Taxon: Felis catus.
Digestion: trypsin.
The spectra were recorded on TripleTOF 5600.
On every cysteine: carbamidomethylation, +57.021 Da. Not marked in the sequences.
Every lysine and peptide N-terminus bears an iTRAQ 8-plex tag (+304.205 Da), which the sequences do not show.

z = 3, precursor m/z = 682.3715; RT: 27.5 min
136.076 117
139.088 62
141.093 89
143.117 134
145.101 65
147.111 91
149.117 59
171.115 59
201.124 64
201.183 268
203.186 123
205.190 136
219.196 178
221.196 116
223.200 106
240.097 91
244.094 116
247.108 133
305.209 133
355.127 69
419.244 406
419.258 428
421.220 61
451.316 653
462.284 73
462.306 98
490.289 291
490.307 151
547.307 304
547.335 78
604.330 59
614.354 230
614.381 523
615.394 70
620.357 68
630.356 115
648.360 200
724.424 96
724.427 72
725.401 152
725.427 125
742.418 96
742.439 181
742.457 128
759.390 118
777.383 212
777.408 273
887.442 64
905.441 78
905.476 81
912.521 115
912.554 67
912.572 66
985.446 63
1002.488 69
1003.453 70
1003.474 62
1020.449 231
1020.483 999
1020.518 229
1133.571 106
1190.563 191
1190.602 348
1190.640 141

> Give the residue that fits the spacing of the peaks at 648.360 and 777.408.
For a gap of 129.048, the match is glutamate (E), with residue mass 129.043.

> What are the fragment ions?
451.316,y1 +K
614.381,y2 +Y
742.439,y3 +Q
912.554,y5 +GI
419.258,b1 +N
490.289,b2 +A
547.307,b3 +G
648.360,b4 +T
777.408,b5 +E
905.476,b6 +Q
1020.483,b7 +D
1133.571,b8 +L
1190.602,b9 +G
724.427,y3-H2O
725.401,y3-NH3
630.356,b4-H2O
759.390,b5-H2O
887.442,b6-H2O
1002.488,b7-H2O
1003.474,b7-NH3
462.306,a2
244.094,int QD
136.076,immonium Y

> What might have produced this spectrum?
NAGTEQDLGIQYK
ID confidence: 99%

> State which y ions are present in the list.
y1, y2, y3 and y5.

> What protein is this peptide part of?
Catenin alpha 1 (CTNNA1, A0ABI7ZCV9), residues 166 to 178.